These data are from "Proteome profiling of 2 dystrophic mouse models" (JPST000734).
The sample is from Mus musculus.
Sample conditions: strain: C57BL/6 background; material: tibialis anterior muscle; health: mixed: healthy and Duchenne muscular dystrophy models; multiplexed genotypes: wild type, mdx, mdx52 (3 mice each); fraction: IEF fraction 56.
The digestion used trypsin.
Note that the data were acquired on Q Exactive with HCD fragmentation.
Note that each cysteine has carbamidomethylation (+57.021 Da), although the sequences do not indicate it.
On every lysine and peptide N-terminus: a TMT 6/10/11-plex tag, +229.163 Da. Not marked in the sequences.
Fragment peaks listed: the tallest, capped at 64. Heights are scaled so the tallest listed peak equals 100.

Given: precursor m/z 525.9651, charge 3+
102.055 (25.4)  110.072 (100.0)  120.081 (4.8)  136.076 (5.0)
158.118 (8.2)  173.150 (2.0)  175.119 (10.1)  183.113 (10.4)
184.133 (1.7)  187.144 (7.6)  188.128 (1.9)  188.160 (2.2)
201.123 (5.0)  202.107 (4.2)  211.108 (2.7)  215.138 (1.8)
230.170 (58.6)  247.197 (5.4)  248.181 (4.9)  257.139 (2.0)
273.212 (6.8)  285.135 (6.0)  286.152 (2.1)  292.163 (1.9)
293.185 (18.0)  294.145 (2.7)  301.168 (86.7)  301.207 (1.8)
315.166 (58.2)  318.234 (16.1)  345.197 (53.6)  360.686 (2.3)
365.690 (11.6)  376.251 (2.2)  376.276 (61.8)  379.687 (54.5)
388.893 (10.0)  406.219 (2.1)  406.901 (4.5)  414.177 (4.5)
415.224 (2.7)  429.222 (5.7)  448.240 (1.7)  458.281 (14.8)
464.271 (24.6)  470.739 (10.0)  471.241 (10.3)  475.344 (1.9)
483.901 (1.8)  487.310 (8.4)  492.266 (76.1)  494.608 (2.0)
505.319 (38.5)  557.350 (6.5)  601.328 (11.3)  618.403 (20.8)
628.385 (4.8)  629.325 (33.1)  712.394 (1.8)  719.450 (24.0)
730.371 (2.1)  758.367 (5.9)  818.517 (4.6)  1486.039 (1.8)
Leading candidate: DFHEVTLEK [0.99]
Modified residues: only the fixed ones; Calculated mass: 1574.8710 Da; Error: +1.6 ppm; Protein: Nuclear prelamin A recognition factor (Narf, Q9CYQ7); Position in protein: 333-341; Taxon: Mus musculus; Precursor neutral mass: 1574.873 Da; Order taken from the database: none
Peak assignments:
E immonium	102.055
H immonium	110.072
F immonium	120.081
VT-H2O internal	183.113
TL-CO internal	187.144
VT internal	201.123
TL internal	215.138
tag ion	230.170
FH-CO internal	257.139
FH internal	285.135
b3++	315.166
b1+	345.197
y1+	376.276
b4++	379.687
FHE internal	414.177
b5++	429.222
a2+	464.271
b6-H2O++	470.739
b6-H2O++ isotope	471.241
y2-H2O+	487.310
b2+	492.266
y2+	505.319
a3+	601.328
y3+	618.403
b3+	629.325
y4+	719.450
a4+	730.371
b4+	758.367
y5+	818.517